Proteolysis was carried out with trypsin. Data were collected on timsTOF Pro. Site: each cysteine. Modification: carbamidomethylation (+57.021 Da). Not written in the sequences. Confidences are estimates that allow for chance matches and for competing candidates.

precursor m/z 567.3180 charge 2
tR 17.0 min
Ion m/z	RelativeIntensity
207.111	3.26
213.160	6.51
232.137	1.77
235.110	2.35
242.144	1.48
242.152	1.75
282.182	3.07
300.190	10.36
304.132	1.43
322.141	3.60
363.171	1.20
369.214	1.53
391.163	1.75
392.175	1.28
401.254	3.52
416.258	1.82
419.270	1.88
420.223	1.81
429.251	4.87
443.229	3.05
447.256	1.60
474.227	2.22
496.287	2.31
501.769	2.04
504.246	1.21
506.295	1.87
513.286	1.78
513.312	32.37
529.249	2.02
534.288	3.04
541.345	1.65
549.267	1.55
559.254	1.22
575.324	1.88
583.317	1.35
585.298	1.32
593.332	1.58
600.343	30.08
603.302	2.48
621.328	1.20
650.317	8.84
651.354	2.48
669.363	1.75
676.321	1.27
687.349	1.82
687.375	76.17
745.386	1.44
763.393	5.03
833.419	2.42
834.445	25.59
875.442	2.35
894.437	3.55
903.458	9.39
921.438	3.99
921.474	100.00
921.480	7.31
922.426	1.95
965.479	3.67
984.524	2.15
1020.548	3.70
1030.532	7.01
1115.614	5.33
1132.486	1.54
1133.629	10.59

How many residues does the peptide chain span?
Residues: 11.

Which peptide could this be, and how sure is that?
LVSFSSPALGR (confident, 99%)

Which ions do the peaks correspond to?
y7 = 687.375; y5 = 513.312; y6 = 600.343; y8 = 834.445; parent = 1133.629; b3 = 300.190; y9-H2O = 903.458; y9 = 921.480; b2 = 213.160; b4-H2O = 429.251; y10 = 1020.548; b3-H2O = 282.182; b5 = 534.288; b6-H2O = 603.302; y5-NH3 = 496.287; y10-H2O^2 = 501.769; a5 = 506.295; y4 = 416.258; y2 = 232.137; y7-H2O = 669.363; b4 = 447.256; int SPAL = 369.214; y6-NH3 = 583.317; b6 = 621.328
Likely also present: VAAMLTELCK, 2+, precursor 568.29. Ions: y3 = 420.223; y4 = 549.267; y5 = 650.317; y6 = 763.393; y7 = 894.437; y8 = 965.479